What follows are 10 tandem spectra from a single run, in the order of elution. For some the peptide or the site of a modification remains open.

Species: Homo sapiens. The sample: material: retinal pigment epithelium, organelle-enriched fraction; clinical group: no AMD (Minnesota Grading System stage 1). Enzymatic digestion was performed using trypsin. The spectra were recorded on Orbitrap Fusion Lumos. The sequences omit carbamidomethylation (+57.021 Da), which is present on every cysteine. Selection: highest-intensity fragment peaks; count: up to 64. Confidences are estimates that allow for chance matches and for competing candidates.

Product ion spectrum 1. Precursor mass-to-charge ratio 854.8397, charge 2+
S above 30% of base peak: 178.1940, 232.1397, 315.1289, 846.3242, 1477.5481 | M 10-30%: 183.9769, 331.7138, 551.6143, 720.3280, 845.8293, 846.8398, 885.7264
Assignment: ANEMNANEDCRGDGR (confidence 60%); none of these (confidence 40%)
Fragment annotation:
| m/z | ion |
|---|---|
| 232.1397 | y2 |
| 315.1289 | b3 |
| 720.3280 | y6 |
| 845.8293 | parent-H2O^2 |
| 846.3242 | parent-NH3^2 |
| 1477.5481 | b13 |

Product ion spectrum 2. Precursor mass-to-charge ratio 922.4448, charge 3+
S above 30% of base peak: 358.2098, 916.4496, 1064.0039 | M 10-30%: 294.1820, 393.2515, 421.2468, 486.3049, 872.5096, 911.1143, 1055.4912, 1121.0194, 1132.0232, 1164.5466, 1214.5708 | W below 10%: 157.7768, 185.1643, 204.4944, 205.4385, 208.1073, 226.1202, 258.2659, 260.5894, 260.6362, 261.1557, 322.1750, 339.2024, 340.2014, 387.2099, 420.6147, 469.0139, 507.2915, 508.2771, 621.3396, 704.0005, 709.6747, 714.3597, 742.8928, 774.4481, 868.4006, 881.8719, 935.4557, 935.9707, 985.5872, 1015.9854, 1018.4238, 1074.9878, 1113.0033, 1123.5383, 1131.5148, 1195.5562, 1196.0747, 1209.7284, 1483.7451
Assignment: QPIVSNPCGTNNGGCSHLCLIKPGGK (confidence 90%)
Fragment annotation:
| m/z | ion |
|---|---|
| 208.1073 | b2-H2O |
| 226.1202 | b2 |
| 261.1557 | y3 |
| 322.1750 | b3-NH3 |
| 339.2024 | b3 |
| 340.2014 | y4-H2O |
| 358.2098 | y4 |
| 387.2099 | int LCL |
| 421.2468 | b4-NH3 |
| 486.3049 | y5 |
| 507.2915 | b5-H2O |
| 508.2771 | b5-NH3 |
| 621.3396 | b6-H2O |
| 872.5096 | y8 |
| 881.8719 | b17-H2O^2 |
| 916.4496 | parent-H2O^3 |
| 935.4557 | y18^2 |
| 985.5872 | y9 |
| 1018.4238 | b19-H2O^2 |
| 1055.4912 | y20-NH3^2 |
| 1064.0039 | y20^2 |
| 1074.9878 | b20-H2O^2 |
| 1121.0194 | y21^2 |
| 1131.5148 | b21-H2O^2 |
| 1132.0232 | b21-NH3^2 |
| 1164.5466 | y22^2 |
| 1195.5562 | b22-H2O^2 |
| 1196.0747 | b22-NH3^2 |
| 1483.7451 | y14 |

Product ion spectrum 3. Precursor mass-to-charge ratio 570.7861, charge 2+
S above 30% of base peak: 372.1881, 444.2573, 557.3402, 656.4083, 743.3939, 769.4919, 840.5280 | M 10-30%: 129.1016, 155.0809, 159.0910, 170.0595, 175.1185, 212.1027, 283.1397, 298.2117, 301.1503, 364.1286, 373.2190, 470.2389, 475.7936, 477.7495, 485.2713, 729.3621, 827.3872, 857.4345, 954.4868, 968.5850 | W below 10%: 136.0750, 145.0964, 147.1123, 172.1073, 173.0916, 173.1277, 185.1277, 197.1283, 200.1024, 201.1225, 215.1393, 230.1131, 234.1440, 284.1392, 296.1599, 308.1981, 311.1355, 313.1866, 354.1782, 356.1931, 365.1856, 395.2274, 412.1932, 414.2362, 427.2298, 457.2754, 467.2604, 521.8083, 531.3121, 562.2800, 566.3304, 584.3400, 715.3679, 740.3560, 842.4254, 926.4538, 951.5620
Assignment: WPNPDSPISK (confidence 90%)
Fragment annotation:
| m/z | ion |
|---|---|
| 129.1016 | y1-H2O |
| 147.1123 | y1 |
| 159.0910 | imm. W |
| 234.1440 | y2 |
| 284.1392 | b2 |
| 477.7495 | y9^2 |
| 531.3121 | y5 |
| 743.3939 | y7 |
| 857.4345 | y8 |
| 954.4868 | y9 |
Looks chimeric with: ATQALVLAPTR/2 at m/z 570.84, with b2 173.0916, y1 175.1185, b3 301.1503, b4 372.1881, y3 373.2190, y4 444.2573, b5 485.2713, y5 557.3402, b6 584.3400, y6 656.4083, y7 769.4919, y8 840.5280, y9 968.5850

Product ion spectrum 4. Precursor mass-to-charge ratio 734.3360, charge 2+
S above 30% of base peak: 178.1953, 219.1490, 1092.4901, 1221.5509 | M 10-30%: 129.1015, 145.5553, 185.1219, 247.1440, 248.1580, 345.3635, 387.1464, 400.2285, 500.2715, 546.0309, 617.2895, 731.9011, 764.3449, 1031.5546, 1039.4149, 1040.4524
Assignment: VFEAEQFGCPQR (confidence 90%)
Fragment annotation:
| m/z | ion |
|---|---|
| 219.1490 | a2 |
| 247.1440 | b2 |
| 400.2285 | y3 |
| 617.2895 | y5 |
| 764.3449 | y6 |
| 1092.4901 | y9 |
| 1221.5509 | y10 |

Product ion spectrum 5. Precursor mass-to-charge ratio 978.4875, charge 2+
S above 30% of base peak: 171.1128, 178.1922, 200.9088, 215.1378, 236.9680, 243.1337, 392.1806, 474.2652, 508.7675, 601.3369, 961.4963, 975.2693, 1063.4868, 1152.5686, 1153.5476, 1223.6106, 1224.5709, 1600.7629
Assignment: ELLYDVAGSDKYQVNNK (confidence 90%)
Fragment annotation:
| m/z | ion |
|---|---|
| 171.1128 | int VA |
| 215.1378 | a2 |
| 243.1337 | b2 |
| 392.1806 | int LYD |
| 474.2652 | y4 |
| 1063.4868 | b10 |
| 1152.5686 | y10 |
| 1223.6106 | y11 |
| 1600.7629 | y14 |

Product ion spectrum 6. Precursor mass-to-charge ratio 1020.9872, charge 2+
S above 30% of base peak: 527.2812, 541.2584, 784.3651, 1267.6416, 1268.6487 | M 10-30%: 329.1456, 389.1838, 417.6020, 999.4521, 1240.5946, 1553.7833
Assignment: QEAMIDIIQTNPCPEGPK (confidence 90%)
Fragment annotation:
| m/z | ion |
|---|---|
| 329.1456 | b3 |
| 527.2812 | y5 |
| 784.3651 | y7 |
| 999.4521 | y9 |
| 1240.5946 | y11 |

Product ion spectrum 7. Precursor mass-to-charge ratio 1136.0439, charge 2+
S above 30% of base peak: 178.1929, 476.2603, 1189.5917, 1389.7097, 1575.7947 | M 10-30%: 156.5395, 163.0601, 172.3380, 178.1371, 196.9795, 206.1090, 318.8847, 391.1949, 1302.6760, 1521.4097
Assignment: YCTSALWSLGLTQYHVSER (confidence 90%)
Fragment annotation:
| m/z | ion |
|---|---|
| 391.1949 | y3 |
| 1189.5917 | y10 |
| 1302.6760 | y11 |
| 1389.7097 | y12 |
| 1575.7947 | y13 |

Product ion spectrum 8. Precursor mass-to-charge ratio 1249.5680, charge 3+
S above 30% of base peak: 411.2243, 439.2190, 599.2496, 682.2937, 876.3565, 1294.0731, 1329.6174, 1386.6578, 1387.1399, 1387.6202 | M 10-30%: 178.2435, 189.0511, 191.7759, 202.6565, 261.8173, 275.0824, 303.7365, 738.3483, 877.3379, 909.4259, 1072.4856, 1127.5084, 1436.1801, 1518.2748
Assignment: [-17.0265]-QVDLCNYVSVNGATAHPHIENDGTVYNIGNCFGK (confidence 60%); none of these (confidence 40%)
Fragment annotation:
| m/z | ion |
|---|---|
| 275.0824 | int CN |
| 411.2243 | a4 |
| 439.2190 | b4 |
| 599.2496 | b5 |
| 682.2937 | y6 |
| 876.3565 | b7 |
| 909.4259 | y8 |
| 1072.4856 | y9 |
| 1329.6174 | y12 |
| 1436.1801 | y27^2 |

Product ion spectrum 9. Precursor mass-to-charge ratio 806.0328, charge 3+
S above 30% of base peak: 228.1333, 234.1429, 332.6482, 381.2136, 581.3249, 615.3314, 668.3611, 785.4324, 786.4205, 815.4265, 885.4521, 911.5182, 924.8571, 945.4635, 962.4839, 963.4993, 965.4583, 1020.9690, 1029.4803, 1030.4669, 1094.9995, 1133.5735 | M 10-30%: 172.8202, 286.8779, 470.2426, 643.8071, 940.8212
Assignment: EGPLVHVACCCGNFFSSLFSK (confidence 90%)
Fragment annotation:
| m/z | ion |
|---|---|
| 234.1429 | y2 |
| 381.2136 | y3 |
| 581.3249 | y5 |
| 615.3314 | b6-H2O |
| 668.3611 | y6 |
| 785.4324 | b8-H2O |
| 815.4265 | y7 |
| 945.4635 | b9-H2O |
| 962.4839 | y8 |
| 1133.5735 | y10 |

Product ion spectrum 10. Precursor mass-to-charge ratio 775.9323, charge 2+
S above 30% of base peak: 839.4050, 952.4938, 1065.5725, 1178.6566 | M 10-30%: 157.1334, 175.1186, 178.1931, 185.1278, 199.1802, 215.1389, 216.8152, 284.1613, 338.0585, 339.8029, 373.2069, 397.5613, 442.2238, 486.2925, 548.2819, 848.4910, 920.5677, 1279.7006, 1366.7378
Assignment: IASTLLLYQELMR (confidence 99%)
Fragment annotation:
| m/z | ion |
|---|---|
| 157.1334 | a2 |
| 175.1186 | y1 |
| 185.1278 | b2 |
| 215.1389 | int TL |
| 373.2069 | b4 |
| 486.2925 | b5 |
| 548.2819 | y4 |
| 839.4050 | y6 |
| 952.4938 | y7 |
| 1065.5725 | y8 |
| 1178.6566 | y9 |
| 1279.7006 | y10 |
| 1366.7378 | y11 |